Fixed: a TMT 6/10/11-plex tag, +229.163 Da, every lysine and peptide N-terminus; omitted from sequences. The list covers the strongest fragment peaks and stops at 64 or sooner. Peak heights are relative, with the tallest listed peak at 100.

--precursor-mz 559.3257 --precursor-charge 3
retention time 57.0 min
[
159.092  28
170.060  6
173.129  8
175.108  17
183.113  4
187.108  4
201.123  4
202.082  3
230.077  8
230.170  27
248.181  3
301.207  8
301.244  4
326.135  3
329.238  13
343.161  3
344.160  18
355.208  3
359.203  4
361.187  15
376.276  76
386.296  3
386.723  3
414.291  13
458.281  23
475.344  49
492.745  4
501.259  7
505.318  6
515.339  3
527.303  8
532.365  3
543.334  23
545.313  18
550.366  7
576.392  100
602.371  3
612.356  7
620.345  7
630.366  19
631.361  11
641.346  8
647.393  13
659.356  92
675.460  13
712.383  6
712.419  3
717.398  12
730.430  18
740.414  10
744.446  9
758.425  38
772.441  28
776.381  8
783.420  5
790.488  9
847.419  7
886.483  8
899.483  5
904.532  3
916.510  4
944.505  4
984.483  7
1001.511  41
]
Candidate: VESNLNDVTVK, 99%
Mods: only the fixed ones | Elemental formula: C67[13C]8H128N16[15N]2O24 | Mass error: -0.3 ppm | Protein: Short stop, isoform H (shot, A1Z9J3) | Taxon: Drosophila melanogaster | Observed mass: 1674.955 Da | Residues the ladder does not order: none
Fragment ions:
- 173.129: internal VT-CO
- 183.113: internal VT-H2O
- 201.123: internal VT
- 202.082: internal SN
- 230.077: internal ND
- 230.170: tag ion
- 301.244: a1
- 329.238: b1
- 343.161: internal LND
- 376.276: y1
- 458.281: b2
- 475.344: y2
- 527.303: b3-H2O
- 545.313: b3
- 576.392: y3
- 631.361: a4
- 641.346: b4-H2O
- 659.356: b4
- 675.460: y4
- 744.446: a5
- 772.441: b5
- 790.488: y5
- 886.483: b6
- 904.532: y6
- 984.483: b7-NH3
- 1001.511: b7

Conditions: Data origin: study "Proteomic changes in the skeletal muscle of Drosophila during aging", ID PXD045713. The sample analysed here came from Drosophila melanogaster. The sample: run type: fraction series; strain: w1118; material: thorax (skeletal muscle), male; mixed conditions: age 1 week and 8 weeks; fraction: 12. Proteins were digested with trypsin. Peptides were fragmented with HCD and the spectra were recorded on Orbitrap Fusion.